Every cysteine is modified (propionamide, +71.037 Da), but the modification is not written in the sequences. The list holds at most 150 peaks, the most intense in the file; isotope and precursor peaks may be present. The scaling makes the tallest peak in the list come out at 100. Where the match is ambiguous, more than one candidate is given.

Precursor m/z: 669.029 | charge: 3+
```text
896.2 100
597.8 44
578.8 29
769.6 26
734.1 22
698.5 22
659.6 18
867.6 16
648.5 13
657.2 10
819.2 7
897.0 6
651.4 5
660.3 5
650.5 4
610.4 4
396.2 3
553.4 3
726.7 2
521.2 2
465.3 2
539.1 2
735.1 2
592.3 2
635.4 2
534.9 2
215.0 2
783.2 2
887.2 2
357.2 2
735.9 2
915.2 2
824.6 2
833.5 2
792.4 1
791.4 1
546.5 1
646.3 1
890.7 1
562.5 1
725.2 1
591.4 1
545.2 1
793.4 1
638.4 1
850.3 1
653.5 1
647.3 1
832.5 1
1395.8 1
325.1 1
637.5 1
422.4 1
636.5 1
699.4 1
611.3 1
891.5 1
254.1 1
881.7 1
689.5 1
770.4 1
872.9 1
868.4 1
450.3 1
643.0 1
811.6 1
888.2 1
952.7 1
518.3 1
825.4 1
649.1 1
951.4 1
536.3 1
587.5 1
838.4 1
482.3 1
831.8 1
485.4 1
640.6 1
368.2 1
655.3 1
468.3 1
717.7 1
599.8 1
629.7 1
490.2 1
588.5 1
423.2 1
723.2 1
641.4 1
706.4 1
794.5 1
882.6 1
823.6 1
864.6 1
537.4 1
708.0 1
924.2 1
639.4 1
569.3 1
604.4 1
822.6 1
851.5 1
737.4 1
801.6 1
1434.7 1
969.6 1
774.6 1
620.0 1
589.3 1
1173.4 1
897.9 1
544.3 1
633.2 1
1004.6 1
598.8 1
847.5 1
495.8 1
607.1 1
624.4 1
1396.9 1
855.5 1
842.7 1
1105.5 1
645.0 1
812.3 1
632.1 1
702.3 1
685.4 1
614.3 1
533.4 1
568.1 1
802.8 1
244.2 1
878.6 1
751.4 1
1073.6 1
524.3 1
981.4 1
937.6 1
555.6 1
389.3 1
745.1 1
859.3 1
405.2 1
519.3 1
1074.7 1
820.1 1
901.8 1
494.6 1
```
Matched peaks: 534.9 = y9 2+, 698.5 = y12 2+, 734.1 = y13 2+, 769.6 = y14 2+, 819.2 = y15 2+, 867.6 = y16 2+, 896.2 = y17 2+, 597.8 = y17 3+, 635.4 = y18 3+, 539.1 = b6, 610.4 = b7, 521.2 = b6-H2O, 578.8 = y16 3+ or b12-H2O 2+, 611.3 = b7 13C
Ranking:
1. TLGPVAAPTEVHFVNDLPK [high, 99%]
Modifications: none | Intensity explained: 60% | Backbone bonds with an ion: 8 of 18 | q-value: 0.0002 | Precursor neutral mass: 2004.065 Da | Order not fixed by the main ion series: P8-E10, V11-K19

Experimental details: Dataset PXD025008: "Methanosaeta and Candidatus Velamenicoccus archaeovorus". Experimental condition: run type: fraction series; organism: Methanosaeta and Candidatus Velamenicoccus archaeovorus (enrichment culture); material: cells; medium: methanogenic medium with limonene as carbon source; extract: 10 000 S pellet (10kS cells); fraction: gel slice 02. The sample was digested using trypsin. Fragmentation by CID; spectra measured on LTQ Orbitrap Velos. Fragments were measured at unit resolution, so match them within 0.5 m/z.